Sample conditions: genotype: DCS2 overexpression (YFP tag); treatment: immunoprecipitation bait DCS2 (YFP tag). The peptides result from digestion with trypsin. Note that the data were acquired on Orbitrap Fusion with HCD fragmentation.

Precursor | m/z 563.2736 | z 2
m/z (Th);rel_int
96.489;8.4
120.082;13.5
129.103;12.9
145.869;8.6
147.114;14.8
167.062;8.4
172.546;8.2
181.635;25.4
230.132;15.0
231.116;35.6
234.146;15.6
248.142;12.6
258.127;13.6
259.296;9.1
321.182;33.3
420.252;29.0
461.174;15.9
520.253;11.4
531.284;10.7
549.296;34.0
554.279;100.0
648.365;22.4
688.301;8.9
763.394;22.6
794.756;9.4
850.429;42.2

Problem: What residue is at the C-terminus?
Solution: Lysine, K.

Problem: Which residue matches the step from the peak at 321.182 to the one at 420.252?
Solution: A difference of 99.070 is observed; it matches valine (V), residue mass 99.068.

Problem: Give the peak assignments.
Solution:
147.114 y(1) +K
234.146 y(2) +S
321.182 y(3) +S
420.252 y(4) +V
549.296 y(5) +E
648.365 y(6) +V
763.394 y(7) +D
850.429 y(8) +S
129.103 y(1)-H2O
531.284 y(5)-H2O
258.127 b(2)-H2O
461.174 b(4)-NH3
688.301 b(6)-H2O
248.142 a(2)
554.279 p-H2O 2+
120.082 F immonium

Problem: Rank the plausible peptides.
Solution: QFSDVEVSSK
Certainty: confident
Not ruled out: none in contention